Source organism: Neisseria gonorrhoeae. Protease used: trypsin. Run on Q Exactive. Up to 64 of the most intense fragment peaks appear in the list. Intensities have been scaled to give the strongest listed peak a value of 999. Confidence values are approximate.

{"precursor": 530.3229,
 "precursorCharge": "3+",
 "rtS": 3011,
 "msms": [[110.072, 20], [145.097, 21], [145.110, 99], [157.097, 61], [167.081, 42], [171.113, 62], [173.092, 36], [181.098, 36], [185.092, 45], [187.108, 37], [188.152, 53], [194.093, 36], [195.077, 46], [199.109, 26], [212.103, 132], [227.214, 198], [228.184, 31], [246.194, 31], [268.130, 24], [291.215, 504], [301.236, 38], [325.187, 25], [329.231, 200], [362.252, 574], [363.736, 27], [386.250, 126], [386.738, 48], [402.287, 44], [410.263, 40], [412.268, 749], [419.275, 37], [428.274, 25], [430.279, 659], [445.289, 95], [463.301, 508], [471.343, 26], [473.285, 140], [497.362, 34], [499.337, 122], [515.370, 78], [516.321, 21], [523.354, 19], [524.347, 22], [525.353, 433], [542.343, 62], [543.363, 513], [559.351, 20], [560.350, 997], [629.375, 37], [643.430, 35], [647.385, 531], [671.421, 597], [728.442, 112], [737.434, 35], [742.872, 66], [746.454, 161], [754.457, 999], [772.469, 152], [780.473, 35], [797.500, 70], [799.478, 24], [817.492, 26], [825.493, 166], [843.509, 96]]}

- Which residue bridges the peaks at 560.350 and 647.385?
  The separation is 87.035, consistent with serine (S) at residue mass 87.032.

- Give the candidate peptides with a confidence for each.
  [iTRAQ4plex]-ALTIQTAVSPTAK[iTRAQ4plex] - 0.99

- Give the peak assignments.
  145.097 int TA-28, 145.110 tag ion, 157.097 int SP-28, 167.081 int SP-18, 171.113 int AV, 173.092 int TA, 181.098 int PT-18, 185.092 int SP, 187.108 int VS, 188.152 a1, 199.109 int PT, 291.215 y1, 301.236 a2, 329.231 b2, 362.252 y2, 402.287 a3, 412.268 b3-18, 430.279 b3, 445.289 y3-18, 463.301 y3, 515.370 a4, 525.353 b4-18, 542.343 y4-18, 543.363 b4, 560.350 y4, 629.375 y5-18, 643.430 a5, 647.385 y5, 671.421 b5, 728.442 y6-18, 746.454 y6, 754.457 b6-18, 772.469 b6, 799.478 y7-18, 817.492 y7, 825.493 b7-18, 843.509 b7

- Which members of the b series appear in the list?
  b2, b3, b4, b5, b6 and b7.

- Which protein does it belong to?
  3,4-dihydroxy-2-butanone 4-phosphate synthase (ribB, A0AB74EF30), residues 188 to 200.

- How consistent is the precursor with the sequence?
  The deviation from the calculated m/z of 530.3219 is +1.8 ppm.